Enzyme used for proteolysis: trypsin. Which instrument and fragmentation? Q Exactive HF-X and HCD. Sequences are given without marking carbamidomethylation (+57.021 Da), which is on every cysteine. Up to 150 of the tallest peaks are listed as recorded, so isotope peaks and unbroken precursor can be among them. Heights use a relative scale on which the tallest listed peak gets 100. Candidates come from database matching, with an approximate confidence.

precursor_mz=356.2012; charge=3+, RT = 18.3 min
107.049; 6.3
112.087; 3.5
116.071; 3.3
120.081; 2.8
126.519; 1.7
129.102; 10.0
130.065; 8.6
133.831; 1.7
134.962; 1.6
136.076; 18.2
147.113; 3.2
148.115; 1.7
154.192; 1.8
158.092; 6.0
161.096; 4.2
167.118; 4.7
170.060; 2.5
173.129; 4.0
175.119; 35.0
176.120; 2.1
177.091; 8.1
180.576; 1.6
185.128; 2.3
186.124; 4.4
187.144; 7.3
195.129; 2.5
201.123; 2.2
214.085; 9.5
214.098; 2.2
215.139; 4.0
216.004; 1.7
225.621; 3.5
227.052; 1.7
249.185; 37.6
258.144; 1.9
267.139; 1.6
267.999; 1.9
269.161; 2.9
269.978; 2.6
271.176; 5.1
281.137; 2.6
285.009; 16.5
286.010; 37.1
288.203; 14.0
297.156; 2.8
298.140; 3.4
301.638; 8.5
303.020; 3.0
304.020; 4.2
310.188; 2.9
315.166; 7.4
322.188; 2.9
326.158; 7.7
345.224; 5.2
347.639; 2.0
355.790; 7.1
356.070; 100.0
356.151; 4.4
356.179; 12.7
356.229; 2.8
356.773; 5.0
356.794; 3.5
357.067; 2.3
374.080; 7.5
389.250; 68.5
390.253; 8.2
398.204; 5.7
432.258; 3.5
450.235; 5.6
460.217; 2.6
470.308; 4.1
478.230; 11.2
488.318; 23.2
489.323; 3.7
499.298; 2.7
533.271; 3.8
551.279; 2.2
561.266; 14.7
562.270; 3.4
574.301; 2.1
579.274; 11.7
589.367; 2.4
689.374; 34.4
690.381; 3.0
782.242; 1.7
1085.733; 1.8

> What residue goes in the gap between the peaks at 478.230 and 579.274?
Delta = 101.044; match: threonine (T) (residue mass 101.048).

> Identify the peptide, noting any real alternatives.
KGEYTVTLR
Assignment confidence: near certain

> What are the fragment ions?
389.250 is y3, 175.119 is y1, 488.318 is y4, 136.076 is immonium Y, 561.266 is b5-H2O, 288.203 is y2, 579.274 is b5, 478.230 is b4, 390.253 is y3 iso1, 315.166 is b3, 187.144 is int. TL-CO, 158.092 is y1-NH3, 450.235 is a4, 271.176 is y2-NH3, 186.124 is b2, 470.308 is y4-H2O, 215.139 is int. TL, 173.129 is int. TV-CO, 489.323 is y4 iso1, 112.087 is immonium R-NH3, 562.270 is b5-H2O iso1, 298.140 is b3-NH3, 297.156 is b3-H2O, 281.137 is b5-H2O 2+, 460.217 is b4-H2O, 195.129 is y3 2+, 589.367 is y5, 551.279 is a5, 201.123 is int. TV, 176.120 is y1 iso1

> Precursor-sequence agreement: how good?
The calculated value is m/z 356.2012, and the resulting error is -0.1 ppm.

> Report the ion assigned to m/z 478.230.
The signal at m/z 478.230 is annotated b4: the first 4 residues (KGEY), charge 1+.

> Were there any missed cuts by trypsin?
Missed cleavage count: 1; located after K1.

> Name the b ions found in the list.
b2, b3, b4 and b5.